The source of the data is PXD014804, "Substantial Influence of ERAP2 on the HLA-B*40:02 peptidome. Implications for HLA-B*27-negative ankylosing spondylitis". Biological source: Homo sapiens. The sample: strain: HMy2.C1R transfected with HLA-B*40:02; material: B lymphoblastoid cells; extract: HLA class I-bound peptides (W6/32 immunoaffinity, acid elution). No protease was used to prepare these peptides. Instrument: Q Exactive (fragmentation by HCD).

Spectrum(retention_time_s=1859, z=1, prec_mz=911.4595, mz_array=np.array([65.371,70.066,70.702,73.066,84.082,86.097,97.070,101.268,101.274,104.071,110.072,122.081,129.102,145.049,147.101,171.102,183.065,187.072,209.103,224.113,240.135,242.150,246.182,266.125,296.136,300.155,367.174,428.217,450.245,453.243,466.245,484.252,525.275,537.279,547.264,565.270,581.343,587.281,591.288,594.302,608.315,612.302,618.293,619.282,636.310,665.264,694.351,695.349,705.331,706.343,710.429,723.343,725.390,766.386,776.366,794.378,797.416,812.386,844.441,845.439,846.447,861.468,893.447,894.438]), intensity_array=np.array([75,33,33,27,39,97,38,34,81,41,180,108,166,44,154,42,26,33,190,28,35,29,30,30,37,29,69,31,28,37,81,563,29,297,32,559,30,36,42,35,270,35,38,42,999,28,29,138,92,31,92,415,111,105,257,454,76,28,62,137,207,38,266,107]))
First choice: GELQHASAV [high]
Modified residues: none | Error: +1.5 ppm | Backbone bonds with an ion: 7 of 8 | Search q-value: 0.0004 | Source protein: Mitotic checkpoint serine/threonine-protein kinase BUB1 (BUB1, O43683) | Species: Homo sapiens | Measured neutral mass: 910.452 Da
Ion assignments:
636.310 → b6+
484.252 → y5+
565.270 → b5+
794.378 → b8+
723.343 → b7+
537.279 → a5+
608.315 → a6+
893.447 → parent-H2O+
776.366 → b8-H2O+
209.103 → internal-HA
110.072 → immonium H
695.349 → a7+
725.390 → y7+
894.438 → parent-NH3+
766.386 → a8+
86.097 → immonium L/I
705.331 → b7-H2O+
466.245 → y5-H2O+
367.174 → internal-HASA
619.282 → b6-NH3+
618.293 → b6-H2O+
296.136 → internal-HAS
612.302 → y6+
594.302 → y6-H2O+
187.072 → b2+
547.264 → b5-H2O+
428.217 → b4+
266.125 → internal-QH
300.155 → b3+
242.150 → internal-LQ
450.245 → internal-LQHA